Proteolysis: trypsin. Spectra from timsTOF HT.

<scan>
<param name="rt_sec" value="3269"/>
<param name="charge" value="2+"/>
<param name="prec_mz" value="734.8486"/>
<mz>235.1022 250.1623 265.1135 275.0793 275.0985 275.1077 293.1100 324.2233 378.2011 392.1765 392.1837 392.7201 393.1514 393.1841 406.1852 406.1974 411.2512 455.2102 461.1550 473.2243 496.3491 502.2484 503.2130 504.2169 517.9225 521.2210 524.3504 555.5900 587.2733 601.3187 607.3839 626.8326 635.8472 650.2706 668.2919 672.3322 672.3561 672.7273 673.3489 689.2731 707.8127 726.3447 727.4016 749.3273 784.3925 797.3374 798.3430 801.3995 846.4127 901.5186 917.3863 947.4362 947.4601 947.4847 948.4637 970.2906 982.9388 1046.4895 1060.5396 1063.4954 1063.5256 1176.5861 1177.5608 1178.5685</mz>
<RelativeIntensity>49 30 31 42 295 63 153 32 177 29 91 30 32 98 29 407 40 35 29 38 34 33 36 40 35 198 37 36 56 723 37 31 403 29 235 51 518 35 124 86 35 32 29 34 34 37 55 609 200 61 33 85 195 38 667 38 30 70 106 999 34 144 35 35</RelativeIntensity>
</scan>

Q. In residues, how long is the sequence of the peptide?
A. Number of residues: 12.

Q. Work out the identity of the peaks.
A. 1063.4954 = y9, 601.3187 = y5, 948.4637 = y8, 801.3995 = y7, 672.3561 = y6, 406.1974 = b3, 668.2919 = b5, 521.2210 = b4, 378.2011 = a3, 293.1100 = b2, 1176.5861 = y10, 392.1837 = internal YID, 797.3374 = b6, 503.2130 = b4-H2O, 455.2102 = internal PDEL

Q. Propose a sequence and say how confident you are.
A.
  [Acetyl]-SYIDFEAPDELK	99%

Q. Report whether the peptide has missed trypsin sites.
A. None present.